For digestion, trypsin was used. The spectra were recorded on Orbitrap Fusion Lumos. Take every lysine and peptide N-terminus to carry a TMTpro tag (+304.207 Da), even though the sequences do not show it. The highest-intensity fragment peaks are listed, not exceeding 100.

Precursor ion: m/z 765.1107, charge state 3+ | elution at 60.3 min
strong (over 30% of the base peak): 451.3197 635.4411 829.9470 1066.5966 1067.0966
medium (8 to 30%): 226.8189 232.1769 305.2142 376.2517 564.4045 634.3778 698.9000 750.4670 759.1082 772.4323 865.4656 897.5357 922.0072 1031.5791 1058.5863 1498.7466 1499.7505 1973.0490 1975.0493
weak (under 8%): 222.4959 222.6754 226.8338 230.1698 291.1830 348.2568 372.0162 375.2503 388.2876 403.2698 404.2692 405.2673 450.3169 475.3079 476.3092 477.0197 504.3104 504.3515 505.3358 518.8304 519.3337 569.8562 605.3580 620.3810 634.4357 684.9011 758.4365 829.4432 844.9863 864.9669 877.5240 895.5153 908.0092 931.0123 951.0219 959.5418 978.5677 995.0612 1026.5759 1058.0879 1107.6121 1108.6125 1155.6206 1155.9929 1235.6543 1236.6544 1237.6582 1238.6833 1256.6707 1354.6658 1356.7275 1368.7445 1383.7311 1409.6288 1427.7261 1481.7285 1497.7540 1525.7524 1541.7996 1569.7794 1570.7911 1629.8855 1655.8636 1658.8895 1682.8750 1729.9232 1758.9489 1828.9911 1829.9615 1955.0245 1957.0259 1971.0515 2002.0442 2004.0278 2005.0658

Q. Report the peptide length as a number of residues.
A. 12 residues in total.

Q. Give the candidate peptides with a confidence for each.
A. AQTKTEEFDAIK
Chance of being right: 99%
Runners-up: none

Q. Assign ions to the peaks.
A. 305.21 (tag ion) | 348.26 (a1) | 376.25 (b1) | 451.32 (y1) | 504.31 (b2) | 519.33 (b4^2+) | 564.40 (y2) | 569.86 (b5^2+) | 605.36 (b3) | 634.38 (b6^2+) | 635.44 (y3) | 698.90 (b7^2+) | 750.47 (y4) | 759.11 (precursor-H2O^3+) | 772.43 (b8^2+) | 829.95 (b9^2+) | 844.99 (y9^2+) | 865.47 (b10^2+) | 895.52 (y10^2+) | 897.54 (y5) | 922.01 (b11^2+) | 951.02 (y11-NH3^2+) | 959.54 (y11^2+) | 1026.58 (y6) | 1155.62 (y7) | 1256.67 (y8) | 1658.89 (b9) | 1729.92 (b10)

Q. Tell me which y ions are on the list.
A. y1, y2, y3, y4, y5, y6, y7, y8, y9, y10 and y11.

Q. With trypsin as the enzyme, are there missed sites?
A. Uncut after K4; total 1.

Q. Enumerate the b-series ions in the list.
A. b1, b2, b3, b4, b5, b6, b7, b8, b9, b10 and b11.

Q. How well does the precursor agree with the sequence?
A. Compared with the calculated m/z (765.1122), the error amounts to -1.9 ppm.